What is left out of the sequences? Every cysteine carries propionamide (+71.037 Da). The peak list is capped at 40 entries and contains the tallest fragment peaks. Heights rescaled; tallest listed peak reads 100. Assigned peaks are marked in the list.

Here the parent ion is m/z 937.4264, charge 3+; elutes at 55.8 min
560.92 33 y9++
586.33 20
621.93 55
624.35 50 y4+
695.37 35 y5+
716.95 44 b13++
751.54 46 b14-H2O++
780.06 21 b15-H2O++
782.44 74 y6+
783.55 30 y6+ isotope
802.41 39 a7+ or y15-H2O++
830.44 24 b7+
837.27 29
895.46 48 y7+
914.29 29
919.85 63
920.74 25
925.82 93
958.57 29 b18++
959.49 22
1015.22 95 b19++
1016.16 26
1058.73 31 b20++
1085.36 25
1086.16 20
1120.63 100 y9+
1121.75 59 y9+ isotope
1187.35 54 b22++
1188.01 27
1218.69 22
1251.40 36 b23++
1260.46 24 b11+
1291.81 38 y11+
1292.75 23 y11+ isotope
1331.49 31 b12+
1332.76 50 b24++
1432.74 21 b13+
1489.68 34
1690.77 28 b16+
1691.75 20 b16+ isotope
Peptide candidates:
  M(+15.99)STYM(+15.99)LAEETAATSGNPQLSAWQYK 90%
Elemental formula: C121H184N30O43S2; Calculated monoisotopic mass: 2809.2575 Da; Precursor mass error: -0.0 ppm; Matched intensity: 69%; Bonds covered: 13 of 24

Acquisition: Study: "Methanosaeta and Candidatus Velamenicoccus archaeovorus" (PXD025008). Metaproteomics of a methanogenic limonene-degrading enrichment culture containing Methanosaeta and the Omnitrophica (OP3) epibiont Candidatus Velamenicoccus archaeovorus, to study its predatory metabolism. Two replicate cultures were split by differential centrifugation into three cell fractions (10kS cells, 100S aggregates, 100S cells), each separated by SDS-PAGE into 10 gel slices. Digestion: trypsin. Fragmentation by CID; spectra measured on LTQ Orbitrap Velos. The fragment scans are low resolution (about ±0.5 m/z).